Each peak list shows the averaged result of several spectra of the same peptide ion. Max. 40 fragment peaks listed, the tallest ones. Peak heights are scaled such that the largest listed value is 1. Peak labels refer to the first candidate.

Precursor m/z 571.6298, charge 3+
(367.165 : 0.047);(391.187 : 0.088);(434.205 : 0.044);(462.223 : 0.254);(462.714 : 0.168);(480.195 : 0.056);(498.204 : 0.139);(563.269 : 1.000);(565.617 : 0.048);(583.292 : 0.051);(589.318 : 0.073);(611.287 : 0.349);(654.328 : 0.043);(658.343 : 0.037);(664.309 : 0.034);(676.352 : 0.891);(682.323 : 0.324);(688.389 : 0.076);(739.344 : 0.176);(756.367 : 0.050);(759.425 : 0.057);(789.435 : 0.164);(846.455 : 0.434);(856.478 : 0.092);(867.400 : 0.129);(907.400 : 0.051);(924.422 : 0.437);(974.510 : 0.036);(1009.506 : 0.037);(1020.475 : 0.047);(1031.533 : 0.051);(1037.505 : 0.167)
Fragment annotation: y3+ 391.19; y4+ 462.22; y5+ 563.27; y6+ 676.35; y7+ 789.44; y8+ 846.46; y9+ 974.51; y10+ 1031.53; b4+ 367.17; b5+ 498.20; b6+ 611.29; b7+ 682.32; b8+ 739.34; b9+ 867.40; b9++ 434.21; b10+ 924.42; b10++ 462.71; b11+ 1037.51; y6-H2O+ 658.34; b5-H2O+ 480.20; b7-H2O+ 664.31; b10-NH3+ 907.40; b11-NH3+ 1020.48; a6+ 583.29; a7+ 654.33; a11+ 1009.51; precursor-H2O+++ 565.62
Peptide: AHASMLAGQGLITATDR (prob. 0.99)
Modified residues: none
Elemental formula: C71H121N23O24S
Bonds covered: 11 of 16

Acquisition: organism=Zea mays. Fragmentation by CID.